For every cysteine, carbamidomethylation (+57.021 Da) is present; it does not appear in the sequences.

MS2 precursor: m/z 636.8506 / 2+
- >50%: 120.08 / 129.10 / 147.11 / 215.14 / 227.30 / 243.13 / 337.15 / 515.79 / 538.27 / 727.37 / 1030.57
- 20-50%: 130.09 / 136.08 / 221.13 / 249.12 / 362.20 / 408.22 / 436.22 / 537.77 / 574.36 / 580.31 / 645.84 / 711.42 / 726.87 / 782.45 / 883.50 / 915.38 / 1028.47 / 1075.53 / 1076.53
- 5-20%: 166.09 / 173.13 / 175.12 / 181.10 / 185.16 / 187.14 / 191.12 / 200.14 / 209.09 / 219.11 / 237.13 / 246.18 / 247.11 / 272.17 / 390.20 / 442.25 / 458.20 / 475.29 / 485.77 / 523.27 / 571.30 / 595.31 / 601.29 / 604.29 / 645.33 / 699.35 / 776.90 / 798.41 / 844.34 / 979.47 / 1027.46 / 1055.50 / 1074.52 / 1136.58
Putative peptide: LEFTAHVLSQK (0.99)
Modified residues: none; Matched intensity: 43%; Bond coverage: 9 of 10; Species: Homo sapiens; Observed mass: 1271.687 Da
Identified fragments:
m/z 129.10: y1-H2O
m/z 515.79: y9++
m/z 243.13: b2
m/z 1030.57: y9
m/z 215.14: a2
m/z 147.11: y1
m/z 120.08: imm. F
m/z 883.50: y8
m/z 711.42: y6
m/z 580.31: y10++
m/z 782.45: y7
m/z 362.20: y3
m/z 130.09: y1-NH3
m/z 574.36: y5
m/z 475.29: y4
m/z 798.41: b7
m/z 442.25: y8++
m/z 571.30: y10-H2O++
m/z 390.20: b3
m/z 699.35: b6

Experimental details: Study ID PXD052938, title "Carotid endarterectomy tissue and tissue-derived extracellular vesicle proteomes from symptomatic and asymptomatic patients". Sample: Homo sapiens. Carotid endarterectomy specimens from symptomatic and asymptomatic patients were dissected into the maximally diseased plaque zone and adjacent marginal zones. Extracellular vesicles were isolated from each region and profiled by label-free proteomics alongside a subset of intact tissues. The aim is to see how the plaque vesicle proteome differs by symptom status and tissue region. Protease used: trypsin. Instrument: Orbitrap Exploris 480; fragmentation: HCD.